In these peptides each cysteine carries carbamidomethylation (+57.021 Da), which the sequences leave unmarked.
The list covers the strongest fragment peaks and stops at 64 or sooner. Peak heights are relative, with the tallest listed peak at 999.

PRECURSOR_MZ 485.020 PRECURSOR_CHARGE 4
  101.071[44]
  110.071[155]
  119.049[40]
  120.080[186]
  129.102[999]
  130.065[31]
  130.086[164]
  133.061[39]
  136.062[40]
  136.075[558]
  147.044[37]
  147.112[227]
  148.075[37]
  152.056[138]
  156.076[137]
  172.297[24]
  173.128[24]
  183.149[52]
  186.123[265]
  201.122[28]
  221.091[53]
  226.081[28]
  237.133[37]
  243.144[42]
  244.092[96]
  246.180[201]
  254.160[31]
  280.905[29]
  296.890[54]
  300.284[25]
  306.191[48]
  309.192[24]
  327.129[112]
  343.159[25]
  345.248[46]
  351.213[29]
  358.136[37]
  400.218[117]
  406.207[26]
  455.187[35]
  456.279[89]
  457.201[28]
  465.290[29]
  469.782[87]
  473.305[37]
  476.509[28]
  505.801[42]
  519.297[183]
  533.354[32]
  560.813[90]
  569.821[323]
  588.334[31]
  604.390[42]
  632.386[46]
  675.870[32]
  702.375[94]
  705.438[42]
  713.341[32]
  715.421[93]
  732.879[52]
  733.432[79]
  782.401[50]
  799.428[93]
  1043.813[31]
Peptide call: YGGKPPRPIATPNDQVVK 0.99
Molecular formula: C87H141N25O25
Explained intensity: 71%
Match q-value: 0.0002
Peak labels: y1 147.112 | y2 246.180 | y3 345.248 | y3++ 173.128 | y4 473.305 | y5 588.334 | y6 702.375 | y7 799.428 | y7++ 400.218 | b2 221.091 | b4 406.207 | b10++ 519.297 | b11++ 569.821 | b14++ 732.879 | y1-H2O 129.102 | y1-NH3 130.086 | y4-NH3 456.279 | y7-NH3 782.401 | b11-H2O++ 560.813 | GK internal 186.123 | GGK internal 243.144 | DQ internal 244.092 | PR internal 254.160 | PND internal 327.129 | DQV internal 343.159 | PPR internal 351.213 | NDQ internal 358.136 | PNDQ internal 455.187 | NDQV internal 457.201 | PPRPIA internal 632.386 | immonium Q 101.071 | immonium Y 136.075

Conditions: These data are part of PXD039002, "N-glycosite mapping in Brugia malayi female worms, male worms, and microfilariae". The biological material was derived from Brugia malayi. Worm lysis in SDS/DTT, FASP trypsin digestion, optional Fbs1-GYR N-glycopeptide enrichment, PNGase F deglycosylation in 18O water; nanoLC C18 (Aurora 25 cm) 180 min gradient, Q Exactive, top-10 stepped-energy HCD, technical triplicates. Sample details: material: whole worms; time: adult female; treatment: PNGase F deglycosylation in 18O water; extract: total tryptic peptides (no enrichment). The protein sample was treated with trypsin for digestion. Recorded with HCD fragmentation (instrument: Q Exactive).